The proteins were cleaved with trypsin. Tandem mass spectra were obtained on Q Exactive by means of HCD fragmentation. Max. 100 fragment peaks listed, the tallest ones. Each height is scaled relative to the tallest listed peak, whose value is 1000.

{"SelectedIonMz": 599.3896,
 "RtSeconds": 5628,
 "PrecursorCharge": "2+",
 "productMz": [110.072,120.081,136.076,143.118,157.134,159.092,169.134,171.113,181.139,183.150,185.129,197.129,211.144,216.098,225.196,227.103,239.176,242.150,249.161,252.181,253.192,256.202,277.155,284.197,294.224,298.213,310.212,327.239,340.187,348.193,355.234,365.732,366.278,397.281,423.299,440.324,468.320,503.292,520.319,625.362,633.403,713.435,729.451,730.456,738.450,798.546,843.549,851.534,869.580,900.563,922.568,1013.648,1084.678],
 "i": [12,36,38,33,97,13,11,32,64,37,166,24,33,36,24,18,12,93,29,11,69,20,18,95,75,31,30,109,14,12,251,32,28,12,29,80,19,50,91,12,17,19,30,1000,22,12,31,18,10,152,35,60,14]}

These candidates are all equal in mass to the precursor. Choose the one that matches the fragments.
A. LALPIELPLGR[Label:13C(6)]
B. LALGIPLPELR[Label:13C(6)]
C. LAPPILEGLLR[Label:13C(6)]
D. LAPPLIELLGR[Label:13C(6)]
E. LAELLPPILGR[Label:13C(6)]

Answer B: LALGIPLPELR[Label:13C(6)]. Matched b and y ions: 6 for A, 14 for B, 5 for C, 4 for D and 4 for E.

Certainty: 99%
Fragment assignments: 181.14 y1 +R[Label:13C(6)], 294.22 y2 +L, 520.32 y4 +PE, 633.40 y5 +L, 730.46 y6 +P, 365.73 y6^2+, 843.55 y7 +I, 900.56 y8 +G, 1013.65 y9 +L, 1084.68 y10 +A, 185.13 b2 +LA, 298.21 b3 +L, 355.23 b4 +G, 468.32 b5 +I, 503.29 y4-NH3, 713.44 y6-NH3, 157.13 a2, 327.24 a4, 440.32 a5, 143.12 int(LG-CO), 171.11 int(LG), 183.15 int(IP-CO), 211.14 int(IP), 227.10 int(PE), 242.15 int(ALG), 284.20 int(LGI), 340.19 int(LPE)